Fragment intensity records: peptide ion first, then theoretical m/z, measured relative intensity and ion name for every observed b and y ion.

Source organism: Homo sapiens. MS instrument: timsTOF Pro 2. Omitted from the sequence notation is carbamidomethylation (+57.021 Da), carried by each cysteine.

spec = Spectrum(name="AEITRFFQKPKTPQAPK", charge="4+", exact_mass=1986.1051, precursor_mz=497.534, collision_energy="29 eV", msms={244.166: (78, "y(2)"), 270.661: (84, "y(5)(2+)"), 315.203: (53, "y(3)"), 433.758: (100, "y(8)(2+)"), 497.261: (62, "b(8)(2+)"), 540.314: (77, "y(5)"), 561.309: (63, "b(9)(2+)"), 641.362: (50, "y(6)"), 708.904: (27, "y(12)(2+)"), 769.457: (50, "y(7)"), 772.933: (81, "b(13)(2+)"), 836.962: (66, "b(14)(2+)"), 865.457: (41, "b(7)"), 866.509: (56, "y(8)"), 872.481: (53, "b(15)(2+)"), 993.515: (25, "b(8)"), 994.604: (32, "y(9)"), 1121.610: (34, "b(9)"), 1122.663: (33, "y(10)"), 1218.663: (13, "b(10)")})

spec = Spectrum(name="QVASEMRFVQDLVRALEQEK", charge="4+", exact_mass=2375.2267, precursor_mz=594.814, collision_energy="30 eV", msms={386.203: (83, "b(4)"), 404.214: (38, "y(3)"), 524.766: (72, "b(9)(2+)"), 717.378: (100, "y(6)"), 922.496: (57, "b(16)(2+)")})

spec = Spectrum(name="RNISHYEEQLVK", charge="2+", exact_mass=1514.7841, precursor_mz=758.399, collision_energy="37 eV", msms={359.265: (100, "y(3)"), 608.326: (79, "b(5)"), 616.366: (68, "y(5)"), 745.409: (33, "y(6)"), 900.432: (58, "b(7)"), 1029.475: (70, "b(8)"), 1157.533: (51, "b(9)"), 1369.686: (46, "b(11)")})

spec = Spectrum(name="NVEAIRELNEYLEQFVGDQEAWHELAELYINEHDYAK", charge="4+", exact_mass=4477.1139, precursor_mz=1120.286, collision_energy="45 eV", msms={214.119: (80, "b(2)"), 414.198: (48, "b(4)"), 496.240: (91, "y(4)"), 584.801: (63, "b(10)(2+)"), 633.312: (43, "y(10)(2+)"), 666.333: (89, "b(11)(2+)"), 683.383: (27, "b(6)"), 733.352: (28, "y(12)(2+)"), 762.342: (51, "y(6)"), 787.396: (86, "b(13)(2+)"), 851.426: (57, "b(14)(2+)"), 876.385: (64, "y(7)"), 922.944: (90, "y(15)(2+)"), 924.960: (68, "b(15)(2+)"), 925.510: (57, "b(8)"), 974.494: (65, "b(16)(2+)"), 989.469: (100, "y(8)"), 1039.553: (93, "b(9)"), 1060.518: (48, "b(18)(2+)"), 1116.024: (48, "y(18)(2+)"), 1124.548: (44, "b(19)(2+)"), 1152.532: (65, "y(9)"), 1168.596: (37, "b(10)"), 1189.069: (78, "b(20)(2+)"), 1237.567: (61, "y(20)(2+)"), 1265.616: (43, "y(10)"), 1266.077: (41, "y(21)(2+)"), 1315.612: (84, "y(22)(2+)"), 1317.627: (57, "b(22)(2+)"), 1331.659: (61, "b(11)"), 1389.146: (28, "y(23)(2+)"), 1453.175: (43, "y(24)(2+)"), 1517.696: (39, "y(25)(2+)"), 1573.786: (43, "b(13)")})

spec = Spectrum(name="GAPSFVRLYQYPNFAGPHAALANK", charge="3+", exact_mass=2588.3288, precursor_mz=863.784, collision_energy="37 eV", msms={332.193: (78, "y(3)"), 411.235: (53, "y(8)(2+)"), 439.746: (66, "y(9)(2+)"), 445.277: (48, "y(4)"), 460.219: (31, "b(5)"), 475.264: (71, "y(10)(2+)"), 560.301: (74, "b(10)(2+)"), 641.833: (84, "b(11)(2+)"), 654.346: (100, "y(13)(2+)"), 715.389: (18, "b(7)"), 747.380: (69, "b(13)(2+)"), 820.915: (61, "b(14)(2+)"), 821.463: (55, "y(8)"), 828.473: (37, "b(8)"), 856.433: (51, "b(15)(2+)"), 878.484: (100, "y(9)"), 884.944: (43, "b(16)(2+)"), 937.981: (44, "y(17)(2+)"), 949.521: (69, "y(10)"), 1002.000: (52, "b(18)(2+)"), 1096.590: (25, "y(11)"), 1119.595: (40, "b(10)"), 1129.579: (52, "b(21)(2+)"), 1139.100: (57, "y(20)(2+)"), 1165.097: (34, "b(22)(2+)"), 1282.658: (25, "b(11)"), 1307.686: (65, "y(13)")})

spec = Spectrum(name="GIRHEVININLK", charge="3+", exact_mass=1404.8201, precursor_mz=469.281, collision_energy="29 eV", msms={232.640: (12, "b(4)(2+)"), 260.197: (10, "y(2)"), 297.161: (21, "b(5)(2+)"), 301.187: (10, "y(5)(2+)"), 327.214: (44, "b(3)"), 346.696: (19, "b(6)(2+)"), 374.240: (40, "y(3)"), 403.238: (18, "b(7)(2+)"), 460.259: (47, "b(8)(2+)"), 464.273: (55, "b(4)"), 487.324: (17, "y(4)"), 516.801: (27, "b(9)(2+)"), 540.314: (12, "y(9)(2+)"), 573.823: (2, "b(10)(2+)"), 593.315: (100, "b(5)"), 601.367: (37, "y(5)"), 618.365: (11, "y(10)(2+)"), 630.365: (10, "b(11)(2+)"), 692.384: (50, "b(6)"), 714.451: (34, "y(6)"), 805.468: (13, "b(7)"), 813.519: (12, "y(7)"), 919.511: (28, "b(8)"), 942.562: (6, "y(8)"), 1032.595: (9, "b(9)"), 1146.638: (9, "b(10)")})

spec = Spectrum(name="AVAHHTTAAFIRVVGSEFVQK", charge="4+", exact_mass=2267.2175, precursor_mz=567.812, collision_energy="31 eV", msms={275.171: (57, "y(2)"), 359.685: (57, "b(7)(2+)"), 374.240: (40, "y(3)"), 379.209: (59, "b(4)"), 395.204: (39, "b(8)(2+)"), 447.240: (47, "y(8)(2+)"), 504.257: (52, "b(10)(2+)"), 516.268: (34, "b(5)"), 521.308: (32, "y(4)"), 574.825: (45, "y(10)(2+)"), 617.315: (35, "b(6)"), 638.849: (56, "b(12)(2+)"), 688.383: (48, "b(13)(2+)"), 704.901: (54, "y(12)(2+)"), 718.363: (66, "b(7)"), 737.383: (25, "y(6)"), 740.420: (25, "y(13)(2+)"), 775.938: (32, "y(14)(2+)"), 789.400: (33, "b(8)"), 826.462: (100, "y(15)(2+)"), 860.437: (19, "b(9)"), 874.466: (21, "b(17)(2+)"), 876.986: (26, "y(16)(2+)"), 893.473: (17, "y(8)"), 945.515: (47, "y(17)(2+)"), 948.000: (53, "b(18)(2+)"), 997.534: (19, "b(19)(2+)"), 1474.828: (25, "b(14)")})

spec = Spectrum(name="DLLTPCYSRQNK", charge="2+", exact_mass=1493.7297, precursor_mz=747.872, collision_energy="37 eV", msms={342.202: (66, "b(3)"), 443.250: (100, "b(4)"), 795.411: (25, "y(6)"), 1052.494: (51, "y(8)"), 1153.542: (35, "y(9)")})

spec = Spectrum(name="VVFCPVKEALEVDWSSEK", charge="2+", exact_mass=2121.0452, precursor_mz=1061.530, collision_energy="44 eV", msms={346.213: (100, "b(3)"), 636.299: (58, "y(5)"), 751.326: (25, "y(6)"), 850.394: (96, "y(7)"), 979.437: (95, "y(8)"), 1030.539: (53, "b(9)"), 1272.666: (80, "b(11)"), 1616.817: (30, "y(14)")})

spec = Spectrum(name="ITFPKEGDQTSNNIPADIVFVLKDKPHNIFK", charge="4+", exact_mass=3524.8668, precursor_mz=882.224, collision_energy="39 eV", msms={261.158: (38, "y(4)(2+)"), 459.260: (15, "b(4)"), 602.796: (50, "b(11)(2+)"), 716.398: (21, "b(6)"), 716.839: (42, "b(13)(2+)"), 743.432: (30, "y(12)(2+)"), 755.420: (30, "y(6)"), 773.381: (22, "b(14)(2+)"), 849.509: (28, "y(14)(2+)"), 883.515: (33, "y(7)"), 888.446: (29, "b(8)"), 914.939: (26, "b(17)(2+)"), 942.541: (44, "y(16)(2+)"), 991.067: (100, "y(17)(2+)"), 1016.505: (30, "b(9)"), 1104.631: (36, "y(19)(2+)"), 1117.552: (25, "b(10)"), 1161.652: (45, "y(20)(2+)"), 1204.584: (22, "b(11)"), 1205.168: (25, "y(21)(2+)"), 1318.627: (20, "b(12)"), 1338.789: (19, "y(11)"), 1432.670: (28, "b(13)"), 1545.754: (17, "b(14)"), 1698.010: (18, "y(14)")})

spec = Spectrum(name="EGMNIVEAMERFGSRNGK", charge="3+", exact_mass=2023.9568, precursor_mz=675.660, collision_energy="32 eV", msms={204.134: (7, "y(2)"), 318.112: (6, "b(3)"), 432.155: (11, "b(4)"), 461.254: (8, "y(8)(2+)"), 525.776: (7, "y(9)(2+)"), 545.239: (21, "b(5)"), 561.310: (4, "y(5)"), 591.296: (19, "y(10)(2+)"), 618.332: (4, "y(6)"), 626.814: (24, "y(11)(2+)"), 644.307: (8, "b(6)"), 691.336: (45, "y(12)(2+)"), 740.870: (100, "y(13)(2+)"), 765.400: (8, "y(7)"), 773.350: (4, "b(7)"), 797.412: (22, "y(14)(2+)"), 844.387: (4, "b(8)"), 854.401: (8, "b(15)(2+)"), 854.433: (21, "y(15)(2+)"), 919.954: (7, "y(16)(2+)"), 939.933: (4, "b(17)(2+)"), 948.464: (8, "y(17)(2+)"), 1381.664: (5, "y(12)")})

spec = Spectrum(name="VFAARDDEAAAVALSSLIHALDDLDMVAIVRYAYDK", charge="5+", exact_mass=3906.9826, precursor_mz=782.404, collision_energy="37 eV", msms={318.181: (100, "b(3)"), 452.712: (70, "b(8)(2+)"), 514.282: (35, "y(8)(2+)"), 722.369: (71, "y(12)(2+)"), 775.373: (47, "b(7)"), 815.405: (29, "y(6)"), 904.416: (53, "b(8)"), 914.473: (37, "y(7)"), 975.453: (46, "b(9)"), 1046.490: (50, "b(10)"), 1054.528: (52, "y(18)(2+)"), 1117.527: (47, "b(11)"), 1216.596: (57, "b(12)")})

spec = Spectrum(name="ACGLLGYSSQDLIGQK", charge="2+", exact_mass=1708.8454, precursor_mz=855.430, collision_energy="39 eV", msms={289.096: (100, "b(3)"), 332.193: (13, "y(3)"), 402.181: (100, "b(4)"), 515.265: (70, "b(5)"), 572.286: (42, "b(6)"), 673.388: (58, "y(6)"), 735.349: (58, "b(7)"), 801.446: (32, "y(7)"), 822.381: (62, "b(8)"), 888.479: (33, "y(8)"), 975.511: (60, "y(9)"), 1138.574: (61, "y(10)"), 1195.595: (77, "y(11)"), 1265.583: (36, "b(12)"), 1308.679: (40, "y(12)"), 1421.763: (21, "y(13)")})